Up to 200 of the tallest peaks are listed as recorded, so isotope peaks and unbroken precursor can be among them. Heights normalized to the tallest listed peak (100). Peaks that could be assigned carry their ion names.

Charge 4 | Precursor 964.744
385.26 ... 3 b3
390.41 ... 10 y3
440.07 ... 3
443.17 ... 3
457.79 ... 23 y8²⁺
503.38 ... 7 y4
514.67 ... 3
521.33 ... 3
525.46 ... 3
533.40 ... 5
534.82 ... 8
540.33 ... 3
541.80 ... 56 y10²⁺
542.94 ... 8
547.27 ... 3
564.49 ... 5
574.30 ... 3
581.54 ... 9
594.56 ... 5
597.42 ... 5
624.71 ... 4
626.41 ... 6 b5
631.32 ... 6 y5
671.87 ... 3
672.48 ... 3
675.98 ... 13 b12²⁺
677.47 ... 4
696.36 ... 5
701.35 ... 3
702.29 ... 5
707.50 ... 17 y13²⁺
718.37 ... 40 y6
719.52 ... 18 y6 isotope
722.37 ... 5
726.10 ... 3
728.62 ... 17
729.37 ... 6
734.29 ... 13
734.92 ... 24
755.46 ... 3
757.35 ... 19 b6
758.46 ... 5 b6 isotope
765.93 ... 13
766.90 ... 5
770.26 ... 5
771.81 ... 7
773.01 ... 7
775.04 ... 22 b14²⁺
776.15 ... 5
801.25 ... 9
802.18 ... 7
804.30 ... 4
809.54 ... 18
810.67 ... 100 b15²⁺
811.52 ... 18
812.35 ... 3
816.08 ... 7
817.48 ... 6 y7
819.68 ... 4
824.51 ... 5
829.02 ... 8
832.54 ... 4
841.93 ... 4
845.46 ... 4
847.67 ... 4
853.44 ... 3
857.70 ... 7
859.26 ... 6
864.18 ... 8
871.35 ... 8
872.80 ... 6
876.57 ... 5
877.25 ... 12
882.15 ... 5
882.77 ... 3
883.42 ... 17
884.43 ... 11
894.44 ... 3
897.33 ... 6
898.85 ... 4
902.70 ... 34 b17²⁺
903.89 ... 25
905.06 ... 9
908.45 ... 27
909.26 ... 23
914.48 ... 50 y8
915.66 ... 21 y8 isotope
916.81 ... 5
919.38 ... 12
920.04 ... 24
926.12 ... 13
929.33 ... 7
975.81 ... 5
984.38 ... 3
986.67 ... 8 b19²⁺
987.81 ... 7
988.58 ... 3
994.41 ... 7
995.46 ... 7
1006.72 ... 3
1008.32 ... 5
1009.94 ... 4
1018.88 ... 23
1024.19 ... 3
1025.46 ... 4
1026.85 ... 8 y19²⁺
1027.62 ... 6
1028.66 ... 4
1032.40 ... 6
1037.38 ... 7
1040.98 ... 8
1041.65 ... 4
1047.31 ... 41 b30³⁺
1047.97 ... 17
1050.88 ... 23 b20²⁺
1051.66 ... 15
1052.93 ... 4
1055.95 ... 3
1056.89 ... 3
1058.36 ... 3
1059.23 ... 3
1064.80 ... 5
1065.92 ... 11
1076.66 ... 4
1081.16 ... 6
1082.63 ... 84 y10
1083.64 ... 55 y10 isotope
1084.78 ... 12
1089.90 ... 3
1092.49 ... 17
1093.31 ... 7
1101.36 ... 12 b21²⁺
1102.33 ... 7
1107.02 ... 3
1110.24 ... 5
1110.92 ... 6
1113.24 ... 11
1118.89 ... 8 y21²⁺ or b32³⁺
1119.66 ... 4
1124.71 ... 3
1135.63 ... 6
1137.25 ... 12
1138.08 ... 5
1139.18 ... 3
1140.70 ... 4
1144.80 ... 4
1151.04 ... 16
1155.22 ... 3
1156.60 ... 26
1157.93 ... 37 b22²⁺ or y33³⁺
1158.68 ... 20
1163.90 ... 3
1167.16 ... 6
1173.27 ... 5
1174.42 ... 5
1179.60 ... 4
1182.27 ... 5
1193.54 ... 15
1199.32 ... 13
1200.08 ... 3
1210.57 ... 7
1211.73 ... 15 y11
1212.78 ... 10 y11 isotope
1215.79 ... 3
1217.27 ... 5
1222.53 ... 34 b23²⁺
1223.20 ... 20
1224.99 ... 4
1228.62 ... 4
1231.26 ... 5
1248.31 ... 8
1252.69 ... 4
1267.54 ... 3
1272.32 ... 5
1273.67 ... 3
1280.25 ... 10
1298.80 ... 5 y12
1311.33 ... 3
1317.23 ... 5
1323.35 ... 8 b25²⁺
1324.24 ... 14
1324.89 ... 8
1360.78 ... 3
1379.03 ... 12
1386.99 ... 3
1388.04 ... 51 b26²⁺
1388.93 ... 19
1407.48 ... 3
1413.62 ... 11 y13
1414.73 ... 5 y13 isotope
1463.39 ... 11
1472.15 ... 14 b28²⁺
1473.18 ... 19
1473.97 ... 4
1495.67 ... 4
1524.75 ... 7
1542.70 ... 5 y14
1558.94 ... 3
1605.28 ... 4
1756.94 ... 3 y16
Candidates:
* RVEIQMPKPAEAPTAPSPAQTLEN[Deamidated]SEPAPVSQLQSR	low
* RVEIQMPKPAEAPTAPSPAQ[Deamidated]TLENSEPAPVSQLQSR	very low
Localization is not certain.
Species: Homo sapiens | Measured neutral mass: 3854.947 Da

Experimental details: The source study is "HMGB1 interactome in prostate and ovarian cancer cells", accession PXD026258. The sample was sourced from Homo sapiens. The sample: material: cancer cells. Protease: trypsin. Mass spectrometer LTQ Orbitrap Velos, fragmentation CID. The fragment scans are low resolution (about ±0.5 m/z).